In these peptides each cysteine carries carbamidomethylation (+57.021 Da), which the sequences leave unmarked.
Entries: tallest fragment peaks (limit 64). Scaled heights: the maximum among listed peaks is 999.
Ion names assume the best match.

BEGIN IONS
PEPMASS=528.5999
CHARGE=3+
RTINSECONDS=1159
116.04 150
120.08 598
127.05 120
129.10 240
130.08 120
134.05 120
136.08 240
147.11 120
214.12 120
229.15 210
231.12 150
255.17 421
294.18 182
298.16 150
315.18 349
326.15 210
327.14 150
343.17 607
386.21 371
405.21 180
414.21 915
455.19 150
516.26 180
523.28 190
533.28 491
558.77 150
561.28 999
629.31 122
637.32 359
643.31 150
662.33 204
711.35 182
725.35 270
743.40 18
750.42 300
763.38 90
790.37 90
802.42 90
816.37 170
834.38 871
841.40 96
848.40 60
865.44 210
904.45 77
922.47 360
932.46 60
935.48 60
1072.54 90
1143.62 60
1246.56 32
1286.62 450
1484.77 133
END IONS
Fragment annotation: 147.11 y1, 294.18 y2, 523.28 y4, 637.32 y5, 750.42 y6, 865.44 y7, 922.47 y8, 343.17 b3, 414.21 b4, 561.28 b5, 662.33 b6, 834.38 b8, 129.10 y1-H2O, 130.08 y1-NH3, 405.21 y3-NH3, 904.45 y8-H2O, 326.15 b3-NH3, 816.37 b8-H2O, 315.18 a3, 386.21 a4, 533.28 a5, 120.08 F immonium
Sequence: RGEAFTGDLNTQFK
P(correct): 99%
Not ruled out: none found
Mods: none; Theoretical neutral mass: 1582.7740 Da; Precursor error: +2.5 ppm; Bonds covered: 10 of 13; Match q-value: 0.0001; Observed mass: 1582.778 Da

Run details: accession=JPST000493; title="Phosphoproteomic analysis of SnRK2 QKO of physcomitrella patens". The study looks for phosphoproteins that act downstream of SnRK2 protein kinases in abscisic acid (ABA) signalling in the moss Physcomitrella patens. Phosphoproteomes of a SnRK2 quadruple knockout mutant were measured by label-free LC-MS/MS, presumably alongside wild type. Experimental condition: organism: Physcomitrella patens. The sample was digested using trypsin. The data come from TripleTOF 5600.